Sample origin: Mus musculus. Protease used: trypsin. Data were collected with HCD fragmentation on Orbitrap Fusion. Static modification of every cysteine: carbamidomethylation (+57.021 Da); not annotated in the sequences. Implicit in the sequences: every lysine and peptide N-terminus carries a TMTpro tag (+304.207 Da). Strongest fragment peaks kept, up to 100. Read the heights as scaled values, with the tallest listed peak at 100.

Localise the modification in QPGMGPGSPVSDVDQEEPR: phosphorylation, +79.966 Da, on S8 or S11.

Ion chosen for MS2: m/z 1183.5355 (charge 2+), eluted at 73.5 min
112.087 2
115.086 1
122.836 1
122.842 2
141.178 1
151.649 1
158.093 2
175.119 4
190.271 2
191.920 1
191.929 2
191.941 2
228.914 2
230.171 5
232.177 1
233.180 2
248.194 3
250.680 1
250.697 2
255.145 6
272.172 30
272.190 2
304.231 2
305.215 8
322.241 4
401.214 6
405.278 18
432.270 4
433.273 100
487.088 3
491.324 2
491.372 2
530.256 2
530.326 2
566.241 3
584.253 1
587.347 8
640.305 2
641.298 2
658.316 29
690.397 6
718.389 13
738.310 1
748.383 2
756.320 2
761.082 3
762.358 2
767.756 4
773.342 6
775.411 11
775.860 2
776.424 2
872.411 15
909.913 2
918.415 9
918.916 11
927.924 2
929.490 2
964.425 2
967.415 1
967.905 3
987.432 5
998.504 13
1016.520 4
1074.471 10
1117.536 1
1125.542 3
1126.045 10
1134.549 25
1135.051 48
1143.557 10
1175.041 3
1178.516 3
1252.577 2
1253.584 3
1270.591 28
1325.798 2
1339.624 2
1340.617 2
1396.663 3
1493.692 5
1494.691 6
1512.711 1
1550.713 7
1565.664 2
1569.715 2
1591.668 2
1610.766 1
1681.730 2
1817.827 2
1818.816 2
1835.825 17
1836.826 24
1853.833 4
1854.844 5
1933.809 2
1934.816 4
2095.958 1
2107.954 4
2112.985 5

QPGMGPGS[Phospho]PVSDVDQEEPR, modified at S8. Ion(s) y9+ at 1074.471 and y11+ at 1270.591: match for S8, no match for S11.

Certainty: high
Fragment matches: 112.087 imm(R-NH3) | 158.093 y1-NH3+ | 175.119 y1+ | 255.145 y2-NH3+ | 272.172 y2+ | 305.215 intact tag | 401.214 y3+ | 405.278 a1+ | 433.273 b1+ | 530.256 y4+ | 530.326 b2+ | 587.347 b3+ | 640.305 y5-H2O+ | 658.316 y5+ | 690.397 a4+ | 718.389 b4+ | 756.320 y6-NH3+ | 773.342 y6+ | 775.411 b5+ | 775.860 y15-H3PO4++ | 872.411 y7+ | 918.415 y18-H3PO4++ | 918.916 y18-H3PO4++ isotope | 929.490 b7+ | 987.432 y8+ | 998.504 b8-H3PO4+ | 1074.471 y9+ | 1134.549 parent-H3PO4++ | 1135.051 parent-H3PO4++ isotope | 1252.577 y11-H2O+ | 1253.584 y11-H2O+ isotope | 1270.591 y11+ | 1339.624 y12-H3PO4+ | 1340.617 y12-H3PO4+ isotope | 1493.692 y14-H3PO4+ | 1494.691 y14-H3PO4+ isotope | 1550.713 y15-H3PO4+ | 1591.668 y14+ | 1610.766 b14-H3PO4+ | 1818.816 b15-H2O+ | 1835.825 y18-H3PO4+ | 1836.826 b15+ | 1933.809 y18+ | 1934.816 y18+ isotope